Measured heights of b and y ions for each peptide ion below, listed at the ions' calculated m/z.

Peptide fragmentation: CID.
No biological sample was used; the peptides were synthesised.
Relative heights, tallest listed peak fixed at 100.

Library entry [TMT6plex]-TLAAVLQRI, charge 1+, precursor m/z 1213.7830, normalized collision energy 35
685.445;100 b5,1082.688;85 b8,586.376;81 b4,798.529;72 b6,926.587;60 b7,515.339;42 b3,444.302;23 b2,883.572;10 y8,416.262;9 y3,770.488;9 y7
699.451;5 y6,628.414;4 y5,529.346;2 y4

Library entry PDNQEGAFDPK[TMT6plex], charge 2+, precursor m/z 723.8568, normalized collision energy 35
473.328;100 y2,974.385;58 b9,863.482;20 y6,588.355;18 y3,735.424;14 y4,584.231;10 b5,992.525;10 y7,712.290;8 b7,376.276;7 y1,806.461;7 y5
859.358;7 b8,455.188;6 b4,617.817;4 y9(2+),327.130;2 b3,641.253;2 b6,560.795;1 y8(2+)

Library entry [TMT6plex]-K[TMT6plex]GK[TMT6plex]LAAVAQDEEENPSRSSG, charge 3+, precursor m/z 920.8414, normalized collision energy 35
835.532;100 b10(2+),628.937;47 b6(2+),1086.117;41 b14(2+),1091.460;36 y10,593.418;32 b5(2+),678.471;28 b7(2+),713.989;27 b8(2+),778.019;26 b9(2+),1029.096;23 b13(2+),704.332;22 y7
833.375;17 y8,964.575;17 b12(2+),900.053;16 b11(2+),1405.583;16 y13,557.899;13 b4(2+),590.289;13 y6,1206.487;12 y11,962.417;10 y9,1087.548;10 y19(2+),1334.546;9 y12
501.357;8 b3(2+),587.428;7 b1,880.408;7 y17(2+),1575.688;6 y15,788.348;5 y15(2+),546.234;4 y10(2+),703.295;4 y13(2+),823.866;4 y16(2+),1256.866;4 b6,1504.651;4 y14
1646.725;4 y16,644.450;3 b2,1178.160;3 b16(2+),406.204;2 y4,1001.707;2 b3,1185.829;2 b5,1355.934;2 b7,1426.971;2 b8,1759.809;2 y17,493.237;1 y5
667.776;1 y12(2+),1059.037;1 y18(2+)

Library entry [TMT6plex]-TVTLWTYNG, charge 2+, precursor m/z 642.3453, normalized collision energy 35
830.497;100 b5,931.545;76 b6,1094.608;40 b7,454.193;29 y4,531.334;19 b3,353.146;16 y3,430.286;12 b2,190.082;6 y2,331.218;4 b1,753.357;4 y6
854.404;4 y7

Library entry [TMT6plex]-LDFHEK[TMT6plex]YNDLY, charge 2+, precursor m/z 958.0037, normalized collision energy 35
810.925;100 b9(2+),867.467;57 b10(2+),458.281;23 b2,753.411;19 b8(2+),1457.726;14 y9,871.451;13 b5,614.858;10 b6(2+),696.390;10 b7(2+),1044.556;10 y6,742.409;6 b4
605.350;5 b3,1173.599;5 y7,1310.658;5 y8,1572.753;4 y10,343.254;3 b1,729.367;3 y9(2+),687.298;1 y5,1391.772;1 b7

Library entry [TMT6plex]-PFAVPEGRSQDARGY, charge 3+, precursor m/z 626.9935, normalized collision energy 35
707.370;100 b11(2+),466.241;42 y4,505.244;29 y9(2+),870.492;16 b6,644.397;13 b4,545.328;11 b3,542.311;3 b8(2+),796.358;3 y7,474.291;2 b2,703.345;2 y13(2+)
709.326;2 y6,742.888;2 b12(2+),776.879;2 y14(2+),581.268;1 y5,649.856;1 b10(2+)

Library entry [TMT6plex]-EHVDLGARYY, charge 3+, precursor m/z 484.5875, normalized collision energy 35
355.687;100 b4(2+),496.272;49 b2,629.304;49 y5,857.415;28 y7,742.388;27 y6,412.229;22 b5(2+),440.740;12 b6(2+),248.639;10 b2(2+),298.174;9 b3(2+),572.283;7 y4
371.698;6 y6(2+),710.367;6 b4,359.213;5 b1,635.841;5 b9(2+),554.309;3 b8(2+),595.340;3 b3,501.246;2 y3,182.081;1 y1,476.258;1 b7(2+),956.484;1 y8

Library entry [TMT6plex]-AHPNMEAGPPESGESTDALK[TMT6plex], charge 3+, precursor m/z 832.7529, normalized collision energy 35
730.378;100 y12(2+),1037.504;40 b8,817.378;38 b14(2+),758.888;30 y13(2+),1004.449;28 b18(2+),968.931;26 b17(2+),1060.991;26 b19(2+),680.829;24 b11(2+),724.346;24 b12(2+),863.504;24 y6
980.482;24 b7,560.397;22 y3,376.276;21 y1,981.470;20 y17(2+),675.424;18 y4,438.266;15 b2,489.360;15 y2,776.472;15 y5,794.407;15 y14(2+),567.782;14 b9(2+)
1049.568;14 y8,681.851;13 y11(2+),1136.600;13 y9,860.894;12 b15(2+),909.445;12 b6,1029.996;12 y18(2+),519.255;11 b8(2+),490.745;10 b7(2+),911.417;9 b16(2+),455.226;8 b6(2+)
752.856;7 b13(2+),1362.695;7 y11,325.185;5 b4(2+),568.803;5 y9(2+),780.402;5 b5,301.207;4 b1,992.546;4 y7,390.705;3 b5(2+),649.362;3 b4,1459.748;3 y12
924.448;2 y16(2+),1516.769;2 y13,535.319;1 b3,616.308;1 b10(2+),1265.642;1 y10,1360.652;1 b11

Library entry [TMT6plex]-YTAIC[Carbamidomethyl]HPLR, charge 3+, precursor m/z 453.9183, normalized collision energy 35
385.256;100 y3,522.315;60 y4,565.318;52 b3,593.318;51 b8(2+),678.402;38 b4,488.250;34 b6(2+),838.433;33 b5,175.119;25 y1,682.345;22 y5,261.661;18 y4(2+)
341.676;16 y5(2+),398.218;13 y6(2+),288.203;11 y2,433.737;10 y7(2+),494.281;10 b2,484.261;9 y8(2+),393.234;4 b1,536.776;4 b7(2+),193.132;2 y3(2+),795.429;2 y6

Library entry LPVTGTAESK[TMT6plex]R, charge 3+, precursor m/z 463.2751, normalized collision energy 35
539.806;100 y8(2+),589.341;92 y9(2+),637.867;40 y10(2+),489.283;33 y7(2+),211.144;10 b2,310.213;10 b3,175.119;8 y1,411.260;8 b4,607.353;8 b10(2+),410.248;4 y5(2+)
532.377;2 y2,569.329;2 b6

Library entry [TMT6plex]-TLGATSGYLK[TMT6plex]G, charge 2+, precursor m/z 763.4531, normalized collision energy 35
725.937;100 b10(2+),1082.604;52 y9,954.546;36 y7,853.498;33 y6,1195.688;30 y10,501.323;26 b3,673.408;25 b5,433.297;24 y2,572.361;24 b4,331.218;23 b1
444.302;20 b2,546.381;20 y3,980.525;18 b8,1093.609;18 b9,1025.583;14 y8,709.445;13 y4,817.462;10 b7,766.466;4 y5,598.348;3 y10(2+),541.806;1 y9(2+)

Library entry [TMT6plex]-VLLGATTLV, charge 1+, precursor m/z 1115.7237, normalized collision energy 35
998.645;100 b8,885.561;90 b7,784.513;83 b6,683.465;72 b5,555.407;51 b3,612.428;46 b4,442.323;33 b2,329.239;7 b1,787.492;6 y8